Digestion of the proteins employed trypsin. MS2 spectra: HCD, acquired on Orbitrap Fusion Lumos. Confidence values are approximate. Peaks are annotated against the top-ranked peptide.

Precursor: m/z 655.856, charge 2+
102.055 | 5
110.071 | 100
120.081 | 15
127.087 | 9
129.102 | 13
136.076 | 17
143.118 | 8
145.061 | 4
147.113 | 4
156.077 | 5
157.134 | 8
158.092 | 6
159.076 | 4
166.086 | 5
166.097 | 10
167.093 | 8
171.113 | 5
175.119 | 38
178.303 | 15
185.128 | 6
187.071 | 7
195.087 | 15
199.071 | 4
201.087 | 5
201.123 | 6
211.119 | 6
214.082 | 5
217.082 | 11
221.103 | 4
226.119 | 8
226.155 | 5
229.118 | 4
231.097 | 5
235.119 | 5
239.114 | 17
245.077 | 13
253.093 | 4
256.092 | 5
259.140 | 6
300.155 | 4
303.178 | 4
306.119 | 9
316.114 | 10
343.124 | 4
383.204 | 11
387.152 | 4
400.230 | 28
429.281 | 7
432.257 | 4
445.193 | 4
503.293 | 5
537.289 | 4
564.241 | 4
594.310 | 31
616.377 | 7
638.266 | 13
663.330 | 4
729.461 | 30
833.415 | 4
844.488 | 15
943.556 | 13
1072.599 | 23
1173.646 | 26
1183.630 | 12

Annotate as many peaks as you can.
| m/z | ion |
|---|---|
| 175.12 | y1 +R |
| 432.26 | y4 +GVT |
| 503.29 | y5 +A |
| 616.38 | y6 +I |
| 729.46 | y7 +I |
| 844.49 | y8 +D |
| 943.56 | y9 +V |
| 1072.60 | y10 +E |
| 1173.65 | y11 +T |
| 239.11 | b2 +HT |
| 158.09 | y1-NH3 |
| 259.14 | y2-NH3 |
| 221.10 | b2-H2O |
| 564.24 | b5-H2O |
| 211.12 | a2 |
| 157.13 | internal IA-CO |
| 185.13 | internal IA |
| 201.12 | internal VT |
| 229.12 | internal EV |
| 231.10 | internal TE |
| 445.19 | internal TEVD |
| 102.06 | imm(E) |
| 110.07 | imm(H) |

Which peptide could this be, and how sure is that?
1) HTEVDIIAGVTR, 99%

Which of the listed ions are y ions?
y1, y4, y5, y6, y7, y8, y9, y10 and y11.

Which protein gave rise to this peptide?
Carboxylic ester hydrolase (A0A3Q7ZZH0), residues 326 to 337.

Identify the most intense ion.
The peak at m/z 110.071 is assigned to imm(H), which represents the immonium ion of histidine.